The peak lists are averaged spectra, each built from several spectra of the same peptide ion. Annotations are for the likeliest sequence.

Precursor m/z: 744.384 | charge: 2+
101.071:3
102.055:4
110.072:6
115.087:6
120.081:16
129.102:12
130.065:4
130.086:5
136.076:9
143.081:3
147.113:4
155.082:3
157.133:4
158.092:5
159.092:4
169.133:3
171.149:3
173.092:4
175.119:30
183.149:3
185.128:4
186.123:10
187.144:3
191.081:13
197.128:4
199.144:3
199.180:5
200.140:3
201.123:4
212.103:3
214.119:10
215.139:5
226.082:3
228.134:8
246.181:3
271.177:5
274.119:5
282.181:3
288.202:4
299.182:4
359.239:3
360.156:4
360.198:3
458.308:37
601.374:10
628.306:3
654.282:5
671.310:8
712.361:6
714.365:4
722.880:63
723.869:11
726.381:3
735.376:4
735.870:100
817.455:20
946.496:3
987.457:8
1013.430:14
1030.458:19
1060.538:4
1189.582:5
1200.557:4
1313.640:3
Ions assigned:
mz,ion
175.12,y1
288.20,y2
359.24,y3
458.31,y4
817.46,y7
946.50,y8
1060.54,y9
1189.58,y10
299.18,b2
671.31,b5
1030.46,b8
1200.56,b10
1313.64,b11
158.09,y1-NH3
271.18,y2-NH3
654.28,b5-NH3
1013.43,b8-NH3
735.38,prec-H2O 2+
735.87,prec-NH3 2+
157.13,AL-CO internal
185.13,AL internal
360.16,PFD internal
102.06,imm. E
120.08,imm. F
Candidate: VR(carb)ENEPFDVALR
Match probability: 0.99
Alternatives: nothing close
PTMs: carbamylation on R2
Elemental formula: C64H102N20O21
Residues whose order the peaks leave open: V1-R2, P6-D8

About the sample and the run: This sample is of Escherichia coli origin. Fragmentation used: HCD.